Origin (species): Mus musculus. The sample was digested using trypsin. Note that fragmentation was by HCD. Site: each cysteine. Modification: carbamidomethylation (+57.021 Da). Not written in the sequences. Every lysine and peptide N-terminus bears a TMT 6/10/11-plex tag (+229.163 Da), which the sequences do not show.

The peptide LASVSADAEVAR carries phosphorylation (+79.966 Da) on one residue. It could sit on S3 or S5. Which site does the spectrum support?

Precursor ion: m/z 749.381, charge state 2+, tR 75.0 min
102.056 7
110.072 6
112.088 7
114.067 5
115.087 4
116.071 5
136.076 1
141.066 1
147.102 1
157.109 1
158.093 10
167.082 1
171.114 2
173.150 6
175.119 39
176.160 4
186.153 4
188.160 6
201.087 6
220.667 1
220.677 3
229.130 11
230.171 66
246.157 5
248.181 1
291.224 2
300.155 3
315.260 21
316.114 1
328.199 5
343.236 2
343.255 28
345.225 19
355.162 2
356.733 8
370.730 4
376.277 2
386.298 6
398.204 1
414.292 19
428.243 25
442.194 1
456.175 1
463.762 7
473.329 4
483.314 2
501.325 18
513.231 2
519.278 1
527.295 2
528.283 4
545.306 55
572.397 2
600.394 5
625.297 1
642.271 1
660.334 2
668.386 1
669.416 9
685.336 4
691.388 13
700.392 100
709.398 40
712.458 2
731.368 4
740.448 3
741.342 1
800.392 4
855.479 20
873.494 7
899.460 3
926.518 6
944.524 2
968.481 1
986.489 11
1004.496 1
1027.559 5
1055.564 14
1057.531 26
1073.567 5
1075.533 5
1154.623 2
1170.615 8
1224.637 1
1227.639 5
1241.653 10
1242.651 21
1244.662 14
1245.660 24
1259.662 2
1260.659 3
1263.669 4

Putting the modification on S5 matches b3 at 501.325 and b4 at 600.394; putting it on S3 does not. S5 is the modified position, so the peptide reads LASVS[Phospho]ADAEVAR.

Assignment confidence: 99%
Ion assignments:
700.392,precursor-H3PO4++
230.171,intact tag
545.306,y5
175.119,y1
343.255,b1
1057.531,y11-H3PO4
315.260,a1
855.479,b7-H3PO4
414.292,b2
345.225,y3
501.325,b3
1055.564,b9-H3PO4
986.489,y10-H3PO4
229.130,y2-NH3
158.093,y1-NH3
669.416,b5-H3PO4
112.088,immonium R-NH3
102.056,immonium E
926.518,b8-H3PO4
386.298,a2
201.087,internal AE
600.394,b4
328.199,y3-NH3
246.157,y2
800.392,y8-H3PO4
731.368,y7
528.283,y5-NH3
473.329,a3
740.448,b6-H3PO4
899.460,y9-H3PO4
300.155,internal AEV
171.114,internal VA
1154.623,b10-H3PO4
572.397,a4
660.334,y6
483.314,b3-H2O
527.295,y5-H2O
316.114,internal DAE
157.109,y1-H2O